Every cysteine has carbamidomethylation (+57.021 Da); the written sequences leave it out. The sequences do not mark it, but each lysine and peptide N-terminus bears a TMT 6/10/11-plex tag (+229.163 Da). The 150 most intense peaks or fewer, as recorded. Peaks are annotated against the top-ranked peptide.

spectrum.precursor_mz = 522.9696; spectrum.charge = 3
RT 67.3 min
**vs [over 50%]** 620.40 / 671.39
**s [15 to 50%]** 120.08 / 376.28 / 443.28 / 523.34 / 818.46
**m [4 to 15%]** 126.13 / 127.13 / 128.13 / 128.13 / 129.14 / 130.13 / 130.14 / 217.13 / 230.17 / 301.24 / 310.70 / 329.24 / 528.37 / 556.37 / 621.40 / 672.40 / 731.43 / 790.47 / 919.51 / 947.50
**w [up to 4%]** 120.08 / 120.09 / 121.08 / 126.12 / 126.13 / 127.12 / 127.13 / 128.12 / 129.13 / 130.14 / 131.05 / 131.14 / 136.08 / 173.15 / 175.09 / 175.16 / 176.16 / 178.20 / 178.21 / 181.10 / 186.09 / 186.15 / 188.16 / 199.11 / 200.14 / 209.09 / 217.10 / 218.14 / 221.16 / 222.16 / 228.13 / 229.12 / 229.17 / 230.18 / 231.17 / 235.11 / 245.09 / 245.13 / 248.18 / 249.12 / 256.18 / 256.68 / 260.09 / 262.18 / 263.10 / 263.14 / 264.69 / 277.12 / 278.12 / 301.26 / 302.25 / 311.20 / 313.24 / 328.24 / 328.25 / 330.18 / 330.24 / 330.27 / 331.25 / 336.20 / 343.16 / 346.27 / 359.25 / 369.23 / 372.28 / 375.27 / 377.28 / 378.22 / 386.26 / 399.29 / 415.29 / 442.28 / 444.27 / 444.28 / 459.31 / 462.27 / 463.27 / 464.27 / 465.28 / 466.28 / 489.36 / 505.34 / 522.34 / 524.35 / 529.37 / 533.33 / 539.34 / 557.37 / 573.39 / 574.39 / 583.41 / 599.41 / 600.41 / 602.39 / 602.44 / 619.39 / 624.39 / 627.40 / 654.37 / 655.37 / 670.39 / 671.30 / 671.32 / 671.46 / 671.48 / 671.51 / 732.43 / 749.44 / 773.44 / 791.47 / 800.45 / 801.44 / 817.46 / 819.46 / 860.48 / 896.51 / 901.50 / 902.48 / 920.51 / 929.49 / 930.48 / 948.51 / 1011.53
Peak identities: y1 (376.28); y2++ (262.18); y3 (620.40); y3++ (310.70); y4 (749.44); y5 (896.51); y6 (1011.53); b1 (329.24); b2 (443.28); b3 (556.37); b4 (671.39); b5 (818.46); b6 (947.50); y1-NH3 (359.25); y2-H2O (505.34); y3-H2O (602.39); y4-H2O (731.43); b3-NH3 (539.34); b4-NH3 (654.37); b5-H2O (800.45); b5-NH3 (801.44); b6-H2O (929.49); b6-NH3 (930.48); a1 (301.24); a2 (415.29); a3 (528.37); a5 (790.47); a6 (919.51); internal NI-CO (200.14); internal PF-CO (217.13); internal NI (228.13); internal ID (229.12); internal DF-CO (235.11); internal PF (245.13); internal FE-CO (249.12); internal DF (263.10); internal FE (277.12); internal NID (343.16); immonium F (120.08); cleaved tag (230.17); reporter ion (126.12); reporter ion (126.13); reporter ion (126.13); reporter ion (127.12); reporter ion (127.13); reporter ion (127.13); reporter ion (128.12); reporter ion (128.13); reporter ion (128.13); reporter ion (129.13); reporter ion (129.14); reporter ion (130.13); reporter ion (130.14); reporter ion (130.14); reporter ion (131.14); immonium F 13C (121.08); internal PF-CO 13C (218.14); cleaved tag 13C (231.17); internal FE 13C (278.12); a1 13C (302.25); y3++ 13C (311.20); b1 13C (330.24); y1 13C (377.28); b2 13C (444.28); a3 13C (529.37); b3 13C (557.37); y3 13C (621.40); b4-NH3 13C (655.37); y4-H2O 13C (732.43); a5 13C (791.47); b5 13C (819.46); a6 13C (920.51); b6 13C (948.51)
Suggested sequence: VNIDFEPFK (99%)
Formula: C69[13C]8H117N13[15N]2O19 | Theoretical neutral mass: 1565.8859 Da | Mass error: +0.7 ppm | Intensity explained: 81% | Cleavages seen: 8 of 8 | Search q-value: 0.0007 | Protein match: Eukaryotic peptide chain release factor subunit 1 (Etf1, Q8BWY3) | Location: 110-118 | Species: Mus musculus

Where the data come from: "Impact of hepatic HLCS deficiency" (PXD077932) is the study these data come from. The sample is from Mus musculus. Enzymatic digestion was performed using trypsin. These are HCD spectra acquired on Orbitrap Fusion Lumos.